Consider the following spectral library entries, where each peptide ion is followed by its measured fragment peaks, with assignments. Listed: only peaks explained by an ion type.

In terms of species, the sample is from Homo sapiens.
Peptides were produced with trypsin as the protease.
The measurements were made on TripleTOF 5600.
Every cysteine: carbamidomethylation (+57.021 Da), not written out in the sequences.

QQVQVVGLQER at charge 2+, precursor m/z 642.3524
[175.117, 24] <y_1>
[239.115, 29] <b_2-H2O>
[240.099, 35] <b_2-NH3>
[339.165, 21] <b_3-NH3>
[467.226, 31] <b_4-NH3>
[602.322, 65] <y_5>
[633.360, 64] <p-H2O²⁺>
[701.391, 100] <y_6>
[800.461, 61] <y_7>
[928.509, 28] <y_8>
[1027.601, 28] <y_9>
ID confidence: secure, 99%

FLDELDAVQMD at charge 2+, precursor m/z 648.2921
[86.097, 82] <imm(L/I)>
[101.070, 56] <imm(Q)>
[104.051, 73] <imm(M)>
[120.079, 39] <imm(F)>
[265.087, 100] <y_2>
[358.171, 52] <b_3-H2O>
[375.139, 34] <y_3-H2O>
[376.182, 55] <b_3>
[505.231, 61] <b_4>
[733.331, 55] <b_6>
[786.370, 50] <b_7-H2O>
[804.375, 78] <b_7>
[885.431, 34] <b_8-H2O>
[903.464, 37] <b_8>
[1031.521, 39] <b_9>
ID confidence: secure, 99%